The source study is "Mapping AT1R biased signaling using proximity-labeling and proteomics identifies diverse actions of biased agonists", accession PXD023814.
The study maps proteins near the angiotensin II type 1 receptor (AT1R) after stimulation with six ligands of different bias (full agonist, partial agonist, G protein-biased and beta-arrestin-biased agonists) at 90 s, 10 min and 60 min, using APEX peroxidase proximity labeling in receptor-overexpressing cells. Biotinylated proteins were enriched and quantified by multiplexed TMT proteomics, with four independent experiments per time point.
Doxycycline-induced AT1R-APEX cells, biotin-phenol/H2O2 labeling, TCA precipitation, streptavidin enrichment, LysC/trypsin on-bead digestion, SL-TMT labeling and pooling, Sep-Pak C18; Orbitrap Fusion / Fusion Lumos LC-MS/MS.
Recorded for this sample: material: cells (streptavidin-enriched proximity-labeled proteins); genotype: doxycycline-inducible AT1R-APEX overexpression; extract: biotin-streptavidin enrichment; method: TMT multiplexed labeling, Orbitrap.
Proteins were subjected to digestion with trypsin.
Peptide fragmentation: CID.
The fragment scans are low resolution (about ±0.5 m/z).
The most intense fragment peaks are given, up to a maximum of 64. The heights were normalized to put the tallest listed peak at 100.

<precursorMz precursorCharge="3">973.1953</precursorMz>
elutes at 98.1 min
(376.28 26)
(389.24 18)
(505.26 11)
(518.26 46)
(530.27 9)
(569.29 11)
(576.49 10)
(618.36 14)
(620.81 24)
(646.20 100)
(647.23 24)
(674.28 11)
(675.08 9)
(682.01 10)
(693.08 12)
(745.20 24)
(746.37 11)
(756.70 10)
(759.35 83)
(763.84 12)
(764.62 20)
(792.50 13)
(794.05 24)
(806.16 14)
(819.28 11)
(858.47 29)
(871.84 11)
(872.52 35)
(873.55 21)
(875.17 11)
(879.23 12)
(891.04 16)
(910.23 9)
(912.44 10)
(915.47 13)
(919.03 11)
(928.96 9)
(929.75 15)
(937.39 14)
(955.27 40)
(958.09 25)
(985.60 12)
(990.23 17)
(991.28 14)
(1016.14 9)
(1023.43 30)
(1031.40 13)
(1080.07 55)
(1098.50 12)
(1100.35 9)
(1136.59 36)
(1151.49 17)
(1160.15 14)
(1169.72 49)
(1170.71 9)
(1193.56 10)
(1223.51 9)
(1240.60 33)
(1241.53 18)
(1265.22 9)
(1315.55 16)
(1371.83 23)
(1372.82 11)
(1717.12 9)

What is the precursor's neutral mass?
2916.564 Da, from (m/z − 1.00728) × 3.

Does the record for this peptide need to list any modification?
Yes. Modification(s): a TMT 6/10/11-plex tag on the N-terminus.

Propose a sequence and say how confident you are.
[TMT6plex]-ILILDEATAAMDTETDLLIQETIR
Assignment confidence: very high, 99%

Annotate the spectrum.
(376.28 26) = none
(389.24 18) = y3
(505.26 11) = none
(518.26 46) = y4
(530.27 9) = none
(569.29 11) = b3
(576.49 10) = none
(618.36 14) = none
(620.81 24) = none
(646.20 100) = y5
(647.23 24) = y5 isotope
(674.28 11) = none
(675.08 9) = none
(682.01 10) = none
(693.08 12) = none
(745.20 24) = none
(746.37 11) = none
(756.70 10) = none
(759.35 83) = y6
(763.84 12) = none
(764.62 20) = none
(792.50 13) = none
(794.05 24) = none
(806.16 14) = none
(819.28 11) = none
(858.47 29) = none
(871.84 11) = none
(872.52 35) = y7
(873.55 21) = y7 isotope
(875.17 11) = y15++
(879.23 12) = none
(891.04 16) = none
(910.23 9) = none
(912.44 10) = none
(915.47 13) = none
(919.03 11) = none
(928.96 9) = none
(929.75 15) = none
(937.39 14) = none
(955.27 40) = none
(958.09 25) = b16-H2O++
(985.60 12) = y8
(990.23 17) = none
(991.28 14) = none
(1016.14 9) = none
(1023.43 30) = b17++
(1031.40 13) = none
(1080.07 55) = b18++
(1098.50 12) = b8
(1100.35 9) = none
(1136.59 36) = b19++
(1151.49 17) = none
(1160.15 14) = none
(1169.72 49) = b9
(1170.71 9) = b9 isotope
(1193.56 10) = none
(1223.51 9) = none
(1240.60 33) = b10
(1241.53 18) = b10 isotope
(1265.22 9) = b21++
(1315.55 16) = b22++
(1371.83 23) = b11
(1372.82 11) = b11 isotope
(1717.12 9) = none

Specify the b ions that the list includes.
b3, b8, b9, b10, b11, b17, b18, b19, b21 and b22.

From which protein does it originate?
ATP-binding cassette sub-family C member 5 (ABCC5, O15440), residues 1350 to 1373.

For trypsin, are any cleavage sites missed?
There are none.